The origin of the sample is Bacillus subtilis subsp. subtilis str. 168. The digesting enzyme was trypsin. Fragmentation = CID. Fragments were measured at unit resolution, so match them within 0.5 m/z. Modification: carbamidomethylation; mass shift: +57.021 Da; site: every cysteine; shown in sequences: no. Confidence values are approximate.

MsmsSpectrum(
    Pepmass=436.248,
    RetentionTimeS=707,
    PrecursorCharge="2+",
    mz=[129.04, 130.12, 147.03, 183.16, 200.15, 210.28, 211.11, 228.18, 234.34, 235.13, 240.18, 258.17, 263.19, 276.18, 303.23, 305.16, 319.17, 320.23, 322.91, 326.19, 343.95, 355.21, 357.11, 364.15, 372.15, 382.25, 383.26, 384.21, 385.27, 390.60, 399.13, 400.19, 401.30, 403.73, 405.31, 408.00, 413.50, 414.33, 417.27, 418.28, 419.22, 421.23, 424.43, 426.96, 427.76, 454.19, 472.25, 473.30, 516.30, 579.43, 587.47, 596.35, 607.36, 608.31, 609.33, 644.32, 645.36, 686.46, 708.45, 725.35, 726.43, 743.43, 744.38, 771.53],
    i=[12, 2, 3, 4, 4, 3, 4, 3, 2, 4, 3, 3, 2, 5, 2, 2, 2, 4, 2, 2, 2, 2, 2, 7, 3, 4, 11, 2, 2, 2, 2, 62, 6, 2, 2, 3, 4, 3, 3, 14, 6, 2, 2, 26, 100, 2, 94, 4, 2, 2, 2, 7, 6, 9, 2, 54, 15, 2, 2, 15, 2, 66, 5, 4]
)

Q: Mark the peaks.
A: 147.03 [y1+]; 276.18 [y2+]; 472.25 [y4+]; 644.32 [y6+]; 743.43 [y7+]; 228.18 [b2+]; 400.19 [b4+]; 596.35 [b6+]; 725.35 [b7+]; 129.04 [y1-H2O+]; 258.17 [y2-H2O+]; 211.11 [b2-NH3+]; 382.25 [b4-H2O+]; 383.26 [b4-NH3+]; 200.15 [a2+]; 426.96 [parent-H2O++]; 384.21 [b4-NH3+ isotope]; 401.30 [b4+ isotope]; 473.30 [y4+ isotope]; 645.36 [y6+ isotope]; 744.38 [y7+ isotope]

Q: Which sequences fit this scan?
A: KVGDPVEK 99%

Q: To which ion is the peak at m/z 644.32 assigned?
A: The ion y6+ gives the peak at m/z 644.32; it corresponds to the last 6 residues (GDPVEK), charge 1+.